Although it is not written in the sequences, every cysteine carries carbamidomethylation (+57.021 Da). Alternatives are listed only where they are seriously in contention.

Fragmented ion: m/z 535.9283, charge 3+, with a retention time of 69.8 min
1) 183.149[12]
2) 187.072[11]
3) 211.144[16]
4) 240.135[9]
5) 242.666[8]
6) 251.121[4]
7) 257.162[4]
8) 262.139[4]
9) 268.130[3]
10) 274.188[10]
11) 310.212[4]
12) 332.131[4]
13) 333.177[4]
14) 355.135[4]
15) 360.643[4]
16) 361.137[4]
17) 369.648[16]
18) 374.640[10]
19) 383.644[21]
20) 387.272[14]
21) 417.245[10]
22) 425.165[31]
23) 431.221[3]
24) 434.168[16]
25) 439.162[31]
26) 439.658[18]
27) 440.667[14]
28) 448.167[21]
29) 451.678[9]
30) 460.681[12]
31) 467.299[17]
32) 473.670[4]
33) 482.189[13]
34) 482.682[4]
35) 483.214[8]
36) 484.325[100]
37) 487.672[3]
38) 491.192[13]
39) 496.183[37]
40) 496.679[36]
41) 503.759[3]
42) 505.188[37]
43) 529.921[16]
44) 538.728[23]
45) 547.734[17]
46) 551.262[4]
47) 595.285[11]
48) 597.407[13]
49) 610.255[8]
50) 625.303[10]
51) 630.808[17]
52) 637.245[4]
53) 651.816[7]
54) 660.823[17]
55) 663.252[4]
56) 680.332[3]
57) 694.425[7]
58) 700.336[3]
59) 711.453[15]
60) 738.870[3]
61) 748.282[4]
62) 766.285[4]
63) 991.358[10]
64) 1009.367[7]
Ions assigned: 274.188: y2, 387.272: y3, 484.325: y4, 242.666: y4^2+, 597.407: y5, 711.453: y6, 503.759: y9^2+, 625.303: y11^2+, 660.823: y12^2+, 738.870: y14^2+, 187.072: b2, 1009.367: b10, 257.162: y2-17, 467.299: y4-17, 694.425: y6-17, 651.816: y12-18^2+, 268.130: b3-18, 991.358: b10-18, 529.921: parent-18^3+, 310.212: int(PLV)
Shortlist:
* EGVAGWAGENLPLVR and a calcium ion in place of two protons (+37.947 Da), position not fixed by the fragments (confidence 90%)

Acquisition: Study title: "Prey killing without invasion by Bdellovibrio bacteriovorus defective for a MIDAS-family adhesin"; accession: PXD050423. Recorded for this sample: organism: Escherichia coli prey with Bdellovibrio bacteriovorus predator; strain: B. bacteriovorus HD100 Δbd0875 on E. coli S17-1; material: empty bdelloplasts enriched by Percoll gradient; genotype: predator deletion of bd0875 (MIDAS adhesin). The peptides come from proteins digested with trypsin. Run on Q Exactive, fragmented with HCD.